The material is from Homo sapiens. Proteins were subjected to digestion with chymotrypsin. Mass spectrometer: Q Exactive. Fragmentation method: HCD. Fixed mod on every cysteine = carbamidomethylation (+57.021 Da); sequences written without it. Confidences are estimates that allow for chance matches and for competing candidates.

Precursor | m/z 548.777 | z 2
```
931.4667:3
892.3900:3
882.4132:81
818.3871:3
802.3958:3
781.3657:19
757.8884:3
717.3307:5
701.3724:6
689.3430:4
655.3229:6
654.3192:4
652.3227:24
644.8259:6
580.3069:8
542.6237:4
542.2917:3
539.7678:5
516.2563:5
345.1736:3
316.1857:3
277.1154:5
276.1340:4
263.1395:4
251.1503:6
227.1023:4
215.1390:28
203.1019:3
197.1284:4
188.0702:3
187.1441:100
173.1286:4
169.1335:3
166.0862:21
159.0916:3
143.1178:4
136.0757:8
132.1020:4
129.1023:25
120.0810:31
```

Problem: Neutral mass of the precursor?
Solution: 1095.539 Da; that is (m/z − 1.00728) times 2.

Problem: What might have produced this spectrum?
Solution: TLTEGRCLF, 99%

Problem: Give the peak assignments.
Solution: 120.0810 imm(F) | 166.0862 y1 | 187.1441 a2 | 197.1284 b2-H2O | 215.1390 b2 | 316.1857 b3 | 539.7678 prec-H2O^2 | 652.3227 y5 | 781.3657 y6 | 818.3871 b7 | 882.4132 y7 | 931.4667 b8

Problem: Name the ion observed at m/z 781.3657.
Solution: m/z 781.3657 is labelled y6, which refers to the last 6 residues (EGRCLF), charge 1+.

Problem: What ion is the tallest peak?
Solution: At m/z 187.1441: a2, corresponding to the first 2 residues (TL), charge 1+, minus CO.